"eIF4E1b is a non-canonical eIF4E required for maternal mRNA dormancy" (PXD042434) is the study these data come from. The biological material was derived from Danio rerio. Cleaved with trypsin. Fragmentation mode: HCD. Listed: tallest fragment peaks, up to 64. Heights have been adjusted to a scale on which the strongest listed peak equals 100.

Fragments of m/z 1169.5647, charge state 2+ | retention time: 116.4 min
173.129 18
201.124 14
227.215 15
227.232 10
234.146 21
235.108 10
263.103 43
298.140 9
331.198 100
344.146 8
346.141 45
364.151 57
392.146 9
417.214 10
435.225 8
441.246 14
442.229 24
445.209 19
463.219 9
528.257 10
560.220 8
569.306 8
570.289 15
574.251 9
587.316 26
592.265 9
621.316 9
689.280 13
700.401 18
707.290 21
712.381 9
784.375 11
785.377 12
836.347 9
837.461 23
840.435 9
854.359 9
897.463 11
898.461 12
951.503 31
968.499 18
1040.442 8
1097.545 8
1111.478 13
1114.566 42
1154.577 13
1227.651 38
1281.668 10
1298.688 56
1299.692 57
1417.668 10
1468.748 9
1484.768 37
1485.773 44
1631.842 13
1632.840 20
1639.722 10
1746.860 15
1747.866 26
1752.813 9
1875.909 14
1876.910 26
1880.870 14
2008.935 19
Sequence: FDTVEDFWALYNHIQQPSK
Reliability: 99%
Next best: nothing close
PTMs: none
Formula: C109H152N26O32
Precursor error: +3.5 ppm
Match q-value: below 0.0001
From protein: Eukaryotic translation initiation factor 4E family member 1c isoform X1 (eif4e1c, A0AC58H109)
Species: Danio rerio
Matched peaks: 234.146 is y2+ +SK, 331.198 is y3+ +P, 587.316 is y5+ +QQ, 700.401 is y6+ +I, 837.461 is y7+ +H, 951.503 is y8+ +N, 1114.566 is y9+ +Y, 1227.651 is y10+ +L, 1298.688 is y11+ +A, 1484.768 is y12+ +W, 1631.842 is y13+ +F, 1746.860 is y14+ +D, 1875.909 is y15+ +E, 263.103 is b2+ +FD, 364.151 is b3+ +T, 463.219 is b4+ +V, 592.265 is b5+ +E, 707.290 is b6+ +D, 854.359 is b7+ +F, 1040.442 is b8+ +W, 1111.478 is b9+ +A, 441.246 is y4-H2O+, 442.229 is y4-NH3+, 569.306 is y5-H2O+, 570.289 is y5-NH3+, 1097.545 is y9-NH3+, 1281.668 is y11-NH3+, 346.141 is b3-H2O+, 445.209 is b4-H2O+, 574.251 is b5-H2O+, 689.280 is b6-H2O+, 836.347 is b7-H2O+, 235.108 is a2+, 435.225 is a4+, 173.129 is internal TV-CO, 201.124 is internal TV, 344.146 is internal VED, 392.146 is internal EDF, 528.257 is internal LYNH, 1299.692 is y11+ 13C, 1485.773 is y12+ 13C, 1632.840 is y13+ 13C, 1747.866 is y14+ 13C, 1876.910 is y15+ 13C